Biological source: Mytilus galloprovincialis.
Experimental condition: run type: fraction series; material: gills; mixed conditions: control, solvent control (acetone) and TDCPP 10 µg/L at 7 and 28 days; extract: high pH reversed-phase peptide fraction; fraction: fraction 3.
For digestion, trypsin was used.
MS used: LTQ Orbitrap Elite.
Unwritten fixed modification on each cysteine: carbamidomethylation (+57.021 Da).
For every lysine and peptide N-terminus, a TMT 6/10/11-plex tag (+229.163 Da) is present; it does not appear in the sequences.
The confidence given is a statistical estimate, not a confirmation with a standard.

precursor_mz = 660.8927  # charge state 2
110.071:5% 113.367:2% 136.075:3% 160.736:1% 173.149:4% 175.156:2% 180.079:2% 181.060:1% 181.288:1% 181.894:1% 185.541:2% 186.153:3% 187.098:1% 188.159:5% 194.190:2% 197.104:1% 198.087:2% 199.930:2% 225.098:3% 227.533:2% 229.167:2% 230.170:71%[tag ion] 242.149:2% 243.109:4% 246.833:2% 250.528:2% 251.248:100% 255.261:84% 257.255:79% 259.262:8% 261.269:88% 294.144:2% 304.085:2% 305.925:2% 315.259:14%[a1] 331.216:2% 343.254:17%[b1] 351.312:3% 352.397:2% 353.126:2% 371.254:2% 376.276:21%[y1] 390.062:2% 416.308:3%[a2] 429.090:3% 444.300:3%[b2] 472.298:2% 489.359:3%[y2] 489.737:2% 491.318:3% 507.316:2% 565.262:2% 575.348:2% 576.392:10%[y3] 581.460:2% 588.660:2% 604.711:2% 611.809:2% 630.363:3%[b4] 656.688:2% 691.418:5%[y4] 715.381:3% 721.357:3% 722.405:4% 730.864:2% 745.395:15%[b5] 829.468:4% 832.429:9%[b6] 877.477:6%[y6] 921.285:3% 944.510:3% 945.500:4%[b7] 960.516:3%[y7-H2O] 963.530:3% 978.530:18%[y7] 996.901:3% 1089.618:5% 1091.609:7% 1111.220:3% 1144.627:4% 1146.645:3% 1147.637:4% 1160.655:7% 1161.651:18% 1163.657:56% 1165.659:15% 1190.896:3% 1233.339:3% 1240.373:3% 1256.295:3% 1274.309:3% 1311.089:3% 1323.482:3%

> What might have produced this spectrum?
1. ITGEDSIK: confident, 99%

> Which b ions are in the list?
b1, b2, b4, b5, b6 and b7.